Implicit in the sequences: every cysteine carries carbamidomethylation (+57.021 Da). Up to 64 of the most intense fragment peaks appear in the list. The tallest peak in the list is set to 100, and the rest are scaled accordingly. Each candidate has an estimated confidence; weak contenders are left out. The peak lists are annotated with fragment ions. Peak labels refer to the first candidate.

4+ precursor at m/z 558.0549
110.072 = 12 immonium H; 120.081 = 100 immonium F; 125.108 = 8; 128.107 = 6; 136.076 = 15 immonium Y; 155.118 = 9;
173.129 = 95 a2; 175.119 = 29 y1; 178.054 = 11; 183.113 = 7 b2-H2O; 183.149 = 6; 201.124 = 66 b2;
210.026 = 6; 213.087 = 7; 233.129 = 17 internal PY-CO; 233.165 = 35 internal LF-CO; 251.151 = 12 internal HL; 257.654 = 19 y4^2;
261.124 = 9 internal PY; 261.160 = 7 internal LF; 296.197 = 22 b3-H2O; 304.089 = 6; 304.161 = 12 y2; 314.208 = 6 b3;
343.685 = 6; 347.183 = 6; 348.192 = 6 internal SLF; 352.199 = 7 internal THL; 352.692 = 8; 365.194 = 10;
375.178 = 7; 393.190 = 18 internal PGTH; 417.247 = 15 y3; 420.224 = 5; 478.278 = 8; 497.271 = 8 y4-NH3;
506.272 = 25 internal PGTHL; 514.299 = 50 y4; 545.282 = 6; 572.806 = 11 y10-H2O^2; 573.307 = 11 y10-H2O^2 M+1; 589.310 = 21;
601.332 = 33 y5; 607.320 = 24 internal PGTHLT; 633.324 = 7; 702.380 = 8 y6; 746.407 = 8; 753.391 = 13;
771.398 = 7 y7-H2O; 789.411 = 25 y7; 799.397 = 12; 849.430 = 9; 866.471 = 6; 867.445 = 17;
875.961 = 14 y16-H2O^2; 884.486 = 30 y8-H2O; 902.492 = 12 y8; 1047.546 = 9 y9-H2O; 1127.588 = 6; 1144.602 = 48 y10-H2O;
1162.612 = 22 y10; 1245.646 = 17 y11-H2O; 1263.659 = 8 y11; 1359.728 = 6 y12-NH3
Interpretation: LSLFPGTHLTPYLSTSPLER, probability 0.99
Elemental formula: C103H161N25O30
Matched intensity: 81%
Backbone bonds with an ion: 12 of 19
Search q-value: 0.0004
Species: Homo sapiens
Observed mass: 2228.190 Da

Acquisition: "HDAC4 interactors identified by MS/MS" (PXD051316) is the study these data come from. Sample organism: Homo sapiens. Lysates of SK-LMS-1 cells expressing HDAC4-GFP pulled down with GFP-Trap magnetic agarose, eluted in Laemmli buffer, SDS-PAGE, in-gel trypsin digestion, nano UHPLC-MS/MS Top20 DDA, MaxQuant search. The sample: strain: SK-LMS-1; material: cell lysate; genotype: HDAC4-GFP expression; treatment: HDAC4-GFP pull-down (GFP-Trap beads); extract: immunoprecipitate, in-gel trypsin digest; method: nano LC-MS/MS, Top20 data-dependent acquisition. For digestion, trypsin was used. Dissociation method: HCD.